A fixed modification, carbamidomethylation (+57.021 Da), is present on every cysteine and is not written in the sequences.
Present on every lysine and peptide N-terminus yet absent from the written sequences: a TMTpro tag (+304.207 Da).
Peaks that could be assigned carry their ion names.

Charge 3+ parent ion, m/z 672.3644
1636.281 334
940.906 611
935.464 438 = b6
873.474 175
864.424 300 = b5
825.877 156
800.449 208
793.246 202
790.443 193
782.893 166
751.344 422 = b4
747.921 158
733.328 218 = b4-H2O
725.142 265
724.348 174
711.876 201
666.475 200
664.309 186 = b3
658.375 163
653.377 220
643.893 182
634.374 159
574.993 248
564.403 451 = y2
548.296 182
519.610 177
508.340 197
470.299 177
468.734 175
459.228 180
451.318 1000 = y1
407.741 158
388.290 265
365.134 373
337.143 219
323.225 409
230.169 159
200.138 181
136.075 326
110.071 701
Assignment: EDDSLANSSDLLK 0.99
Mods: only the fixed ones; Theoretical neutral mass: 2014.0716 Da; Error: -0.1 ppm; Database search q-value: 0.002; Protein match: Proenkephalin-A (PENK, P01210); Protein's organism: Homo sapiens; Residues whose order the peaks leave open: E1-D3, N7-L11

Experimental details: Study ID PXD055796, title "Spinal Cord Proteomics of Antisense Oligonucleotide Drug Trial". The sample was sourced from Homo sapiens. Sample conditions: run type: fraction series; material: spinal cord tissue; extract: high-pH reversed-phase peptide fraction; fraction: 49. Digestion of the proteins employed trypsin. Peptides were fragmented with HCD and the spectra were recorded on Orbitrap Astral.